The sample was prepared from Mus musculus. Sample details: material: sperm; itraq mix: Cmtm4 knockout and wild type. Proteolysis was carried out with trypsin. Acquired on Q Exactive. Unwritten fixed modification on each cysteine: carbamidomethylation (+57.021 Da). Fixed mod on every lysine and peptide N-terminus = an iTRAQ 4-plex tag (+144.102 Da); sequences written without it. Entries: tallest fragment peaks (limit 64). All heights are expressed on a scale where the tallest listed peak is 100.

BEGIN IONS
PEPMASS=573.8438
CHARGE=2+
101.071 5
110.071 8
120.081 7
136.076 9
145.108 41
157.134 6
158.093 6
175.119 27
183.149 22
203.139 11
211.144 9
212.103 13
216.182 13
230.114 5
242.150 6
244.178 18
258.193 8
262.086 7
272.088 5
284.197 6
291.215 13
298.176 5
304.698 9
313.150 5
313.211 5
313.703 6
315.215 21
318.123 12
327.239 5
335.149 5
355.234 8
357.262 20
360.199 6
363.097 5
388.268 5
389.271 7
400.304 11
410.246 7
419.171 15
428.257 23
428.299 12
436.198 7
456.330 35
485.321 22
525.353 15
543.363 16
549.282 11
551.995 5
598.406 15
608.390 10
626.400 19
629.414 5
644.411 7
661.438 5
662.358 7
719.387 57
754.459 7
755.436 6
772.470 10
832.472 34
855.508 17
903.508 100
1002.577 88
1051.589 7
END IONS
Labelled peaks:
175.12 → y_1 +R
335.15 → y_2 +C
436.20 → y_3 +T
549.28 → y_4 +I
719.39 → y_6 +GL
360.20 → y_6²⁺
832.47 → y_7 +L
903.51 → y_8 +A
244.18 → b_1 +V
315.22 → b_2 +A
428.30 → b_3 +L
485.32 → b_4 +G
598.41 → b_5 +L
158.09 → y_1-NH3
318.12 → y_2-NH3
419.17 → y_3-NH3
216.18 → a_1
400.30 → a_3
242.15 → int(ALG)
262.09 → int(TC)
284.20 → int(LGL)
355.23 → int(ALGL)
145.11 → tag ion
Best hit: VALGLITCR [0.99]
Monoisotopic mass: 1145.6712 Da | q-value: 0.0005 | Order not shown by the fragments: none